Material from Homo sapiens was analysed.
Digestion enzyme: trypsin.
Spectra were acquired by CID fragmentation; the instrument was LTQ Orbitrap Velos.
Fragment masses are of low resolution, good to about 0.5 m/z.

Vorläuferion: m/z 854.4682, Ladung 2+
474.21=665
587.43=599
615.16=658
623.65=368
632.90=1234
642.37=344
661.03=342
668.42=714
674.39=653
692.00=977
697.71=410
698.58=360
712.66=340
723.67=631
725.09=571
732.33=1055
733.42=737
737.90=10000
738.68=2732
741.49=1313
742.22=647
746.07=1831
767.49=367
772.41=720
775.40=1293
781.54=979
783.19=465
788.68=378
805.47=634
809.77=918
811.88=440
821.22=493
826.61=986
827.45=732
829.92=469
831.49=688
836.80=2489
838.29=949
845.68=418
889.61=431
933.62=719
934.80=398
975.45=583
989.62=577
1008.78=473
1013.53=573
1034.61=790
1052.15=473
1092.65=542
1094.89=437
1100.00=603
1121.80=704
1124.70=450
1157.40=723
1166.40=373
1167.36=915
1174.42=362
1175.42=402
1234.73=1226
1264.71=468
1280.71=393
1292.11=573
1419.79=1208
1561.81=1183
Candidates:
- LIPPPGGTSLTSLGQAAQ (fairly high, 90%)
Modified residues: none
Precursor mass error: +0.9 ppm
Share of listed intensity explained: 18%
Cleavages seen: 7 of 17
Termini: one end was not made by the enzyme
Stretches of unproven order: L1-T8, S9-L10, G14-Q15
Assigned peaks:
474.21,y5
587.43,y6
674.39,y7
733.42,b8
775.40,y8
933.62,b10
934.80,b10 isotope
975.45,y10
1034.61,b11
1234.73,b13
1419.79,b15
1561.81,b17